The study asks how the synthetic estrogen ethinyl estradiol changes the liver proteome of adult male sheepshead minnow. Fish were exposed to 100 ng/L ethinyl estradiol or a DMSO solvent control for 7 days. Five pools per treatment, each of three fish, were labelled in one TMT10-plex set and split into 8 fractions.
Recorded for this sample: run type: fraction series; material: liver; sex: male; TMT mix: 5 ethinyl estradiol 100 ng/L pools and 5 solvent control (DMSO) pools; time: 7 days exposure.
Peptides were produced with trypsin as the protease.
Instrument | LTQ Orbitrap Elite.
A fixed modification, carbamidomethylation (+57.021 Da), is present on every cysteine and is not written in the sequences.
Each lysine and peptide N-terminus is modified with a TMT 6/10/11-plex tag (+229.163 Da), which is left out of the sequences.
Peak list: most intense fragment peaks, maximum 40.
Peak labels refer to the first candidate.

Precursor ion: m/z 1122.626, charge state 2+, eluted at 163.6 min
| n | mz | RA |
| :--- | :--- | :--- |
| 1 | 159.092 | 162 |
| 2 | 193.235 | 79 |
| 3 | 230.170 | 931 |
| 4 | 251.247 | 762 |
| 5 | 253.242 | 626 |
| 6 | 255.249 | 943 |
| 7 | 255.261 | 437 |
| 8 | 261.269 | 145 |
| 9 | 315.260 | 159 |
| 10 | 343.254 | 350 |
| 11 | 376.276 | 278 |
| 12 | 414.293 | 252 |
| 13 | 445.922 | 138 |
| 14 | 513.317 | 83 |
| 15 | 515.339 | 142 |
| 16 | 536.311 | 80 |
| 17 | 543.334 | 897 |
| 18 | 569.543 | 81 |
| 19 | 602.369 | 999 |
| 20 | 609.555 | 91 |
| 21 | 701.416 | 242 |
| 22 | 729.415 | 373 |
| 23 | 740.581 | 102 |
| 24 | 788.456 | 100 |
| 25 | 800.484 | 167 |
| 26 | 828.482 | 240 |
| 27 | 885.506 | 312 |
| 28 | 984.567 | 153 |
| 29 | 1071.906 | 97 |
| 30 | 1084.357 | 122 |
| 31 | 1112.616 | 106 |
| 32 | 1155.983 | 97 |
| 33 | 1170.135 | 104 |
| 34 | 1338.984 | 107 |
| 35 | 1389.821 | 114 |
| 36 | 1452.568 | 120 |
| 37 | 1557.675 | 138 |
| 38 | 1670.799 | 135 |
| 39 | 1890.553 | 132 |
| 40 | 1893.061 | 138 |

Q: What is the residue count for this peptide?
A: 16 residues.

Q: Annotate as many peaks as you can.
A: 376.276 y1; 602.369 y3; 788.456 y4; 343.254 b1; 414.293 b2; 543.334 b3; 729.415 b4; 828.482 b5; 885.506 b6; 984.567 b7; 1112.616 b8; 315.260 a1; 515.339 a3; 701.416 a4; 800.484 a5; 159.092 imm. W; 230.170 cleaved tag

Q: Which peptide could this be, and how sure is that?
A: LAEWVGVQSVSAWPEK (prob. 99%)

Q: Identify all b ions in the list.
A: b1, b2, b3, b4, b5, b6, b7 and b8.